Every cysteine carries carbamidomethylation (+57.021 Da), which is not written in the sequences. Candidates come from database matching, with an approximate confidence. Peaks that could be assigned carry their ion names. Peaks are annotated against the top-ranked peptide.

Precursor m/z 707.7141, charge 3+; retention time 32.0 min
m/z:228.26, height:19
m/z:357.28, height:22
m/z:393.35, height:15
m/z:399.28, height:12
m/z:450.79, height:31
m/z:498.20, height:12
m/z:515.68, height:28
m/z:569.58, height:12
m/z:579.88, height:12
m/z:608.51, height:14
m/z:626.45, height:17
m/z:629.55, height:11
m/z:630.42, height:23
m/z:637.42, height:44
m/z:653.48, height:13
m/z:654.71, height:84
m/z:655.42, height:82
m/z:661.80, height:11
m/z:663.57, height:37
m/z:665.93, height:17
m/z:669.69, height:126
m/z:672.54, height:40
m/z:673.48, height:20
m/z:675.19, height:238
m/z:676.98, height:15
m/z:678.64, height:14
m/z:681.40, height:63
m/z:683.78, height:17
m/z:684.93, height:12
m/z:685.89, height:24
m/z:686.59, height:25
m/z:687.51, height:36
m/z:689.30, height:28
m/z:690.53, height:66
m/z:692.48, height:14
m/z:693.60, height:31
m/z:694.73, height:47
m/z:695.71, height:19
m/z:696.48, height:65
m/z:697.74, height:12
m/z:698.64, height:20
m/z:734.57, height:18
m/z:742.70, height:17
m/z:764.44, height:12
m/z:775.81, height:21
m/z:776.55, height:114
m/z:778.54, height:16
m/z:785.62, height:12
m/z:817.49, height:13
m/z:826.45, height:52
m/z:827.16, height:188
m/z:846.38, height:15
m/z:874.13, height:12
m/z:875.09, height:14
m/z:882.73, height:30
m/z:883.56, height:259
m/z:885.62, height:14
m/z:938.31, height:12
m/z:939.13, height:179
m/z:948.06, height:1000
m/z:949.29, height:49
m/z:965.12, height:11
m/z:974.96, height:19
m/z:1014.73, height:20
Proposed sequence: unidentified
Measured neutral mass: 2120.120 Da

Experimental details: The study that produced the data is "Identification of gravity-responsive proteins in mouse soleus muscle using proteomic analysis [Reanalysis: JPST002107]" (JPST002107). Organism of origin: Mus musculus. Protease for the digest: trypsin. The instrument was LTQ Orbitrap Elite, and the fragmentation method was CID. The fragment scans are low resolution (about ±0.5 m/z).